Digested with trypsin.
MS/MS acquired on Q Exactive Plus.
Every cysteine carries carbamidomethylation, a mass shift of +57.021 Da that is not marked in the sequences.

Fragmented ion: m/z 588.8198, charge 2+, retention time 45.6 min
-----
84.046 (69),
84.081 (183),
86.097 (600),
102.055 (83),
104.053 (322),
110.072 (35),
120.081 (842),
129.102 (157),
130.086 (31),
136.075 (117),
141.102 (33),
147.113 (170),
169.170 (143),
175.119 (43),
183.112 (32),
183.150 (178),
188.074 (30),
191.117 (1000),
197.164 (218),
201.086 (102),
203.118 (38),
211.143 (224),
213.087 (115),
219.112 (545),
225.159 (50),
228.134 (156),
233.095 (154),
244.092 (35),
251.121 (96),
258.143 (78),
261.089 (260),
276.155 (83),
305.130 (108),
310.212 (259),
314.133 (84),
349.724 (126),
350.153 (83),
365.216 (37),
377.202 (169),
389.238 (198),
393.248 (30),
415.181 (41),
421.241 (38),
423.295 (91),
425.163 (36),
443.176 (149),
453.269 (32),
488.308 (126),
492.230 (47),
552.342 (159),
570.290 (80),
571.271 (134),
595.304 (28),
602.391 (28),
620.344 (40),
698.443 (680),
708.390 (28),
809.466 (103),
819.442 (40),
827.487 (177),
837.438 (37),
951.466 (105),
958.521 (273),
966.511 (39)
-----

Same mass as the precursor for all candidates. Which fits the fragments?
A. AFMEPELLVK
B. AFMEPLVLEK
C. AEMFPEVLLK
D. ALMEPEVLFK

Choice B, AFMEPLVLEK.

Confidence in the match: 0.99
What each peak is: Imm-E-H2O at 84.046 | Imm-K-NH3 at 84.081 | Imm-L/I at 86.097 | Imm-E at 102.055 | Imm-M at 104.053 | Imm-F at 120.081 | y1-H2O at 129.102 | y1-NH3 at 130.086 | y1 at 147.113 | internal PL-CO at 183.150 | a2 at 191.117 | internal PL at 211.143 | b2 at 219.112 | internal ME-CO at 233.095 | y2-H2O at 258.143 | internal ME at 261.089 | y2 at 276.155 | internal PLV at 310.212 | y6²⁺ at 349.724 | b3 at 350.153 | y3 at 389.238 | internal PLVL at 423.295 | y4 at 488.308 | y6 at 698.443 | y7 at 827.487 | y8 at 958.521